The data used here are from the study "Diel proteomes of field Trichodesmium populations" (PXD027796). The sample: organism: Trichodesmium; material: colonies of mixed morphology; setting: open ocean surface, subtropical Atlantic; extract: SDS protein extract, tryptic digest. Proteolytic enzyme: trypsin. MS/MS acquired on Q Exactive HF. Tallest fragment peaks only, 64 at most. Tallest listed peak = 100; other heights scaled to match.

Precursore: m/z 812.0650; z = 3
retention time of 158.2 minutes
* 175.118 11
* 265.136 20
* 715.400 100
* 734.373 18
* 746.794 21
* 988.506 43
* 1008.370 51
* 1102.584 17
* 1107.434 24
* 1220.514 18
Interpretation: HYDEGQYDVLIIDSAPTGTALR (confidence 90%)
PTMs: none; Elemental formula: C107H164N28O37; Calculated mass: 2433.1812 Da; Mass error: -3.3 ppm; Matched intensity: 76%; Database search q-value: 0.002; Order not fixed by the main ion series: H1-D8, D13-A15, P16-L21
What each peak is:
* 175.118 = y(1)
* 715.400 = y(7)
* 988.506 = y(10)
* 1008.370 = b(8)
* 1107.434 = b(9)
* 1220.514 = b(10)